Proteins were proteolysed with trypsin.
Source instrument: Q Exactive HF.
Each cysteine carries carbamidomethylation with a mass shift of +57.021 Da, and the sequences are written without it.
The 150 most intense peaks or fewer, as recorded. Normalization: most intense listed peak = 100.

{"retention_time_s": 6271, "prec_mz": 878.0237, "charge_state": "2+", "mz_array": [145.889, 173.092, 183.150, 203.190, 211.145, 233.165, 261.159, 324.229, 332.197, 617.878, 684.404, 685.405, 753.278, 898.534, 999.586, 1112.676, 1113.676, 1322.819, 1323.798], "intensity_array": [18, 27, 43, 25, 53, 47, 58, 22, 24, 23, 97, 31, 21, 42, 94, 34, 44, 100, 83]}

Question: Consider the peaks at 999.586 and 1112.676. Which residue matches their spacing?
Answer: The peaks are 113.090 apart, matching leucine or isoleucine (L/I) with residue mass 113.084.

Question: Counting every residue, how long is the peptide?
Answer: Peptide length = 15 residues.

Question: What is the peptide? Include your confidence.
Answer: LFATPLLTTLPEK[Propionyl]VR [90%]

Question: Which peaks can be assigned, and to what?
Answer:
ion	m/z
y11	1322.819
y5	684.404
y8	999.586
b2	261.159
internal PL	211.145
a2	233.165
y9 M+1	1113.676
internal PL-CO	183.150
y7	898.534
y9	1112.676
y5 M+1	685.405
internal AT	173.092
b3	332.197
internal PLL	324.229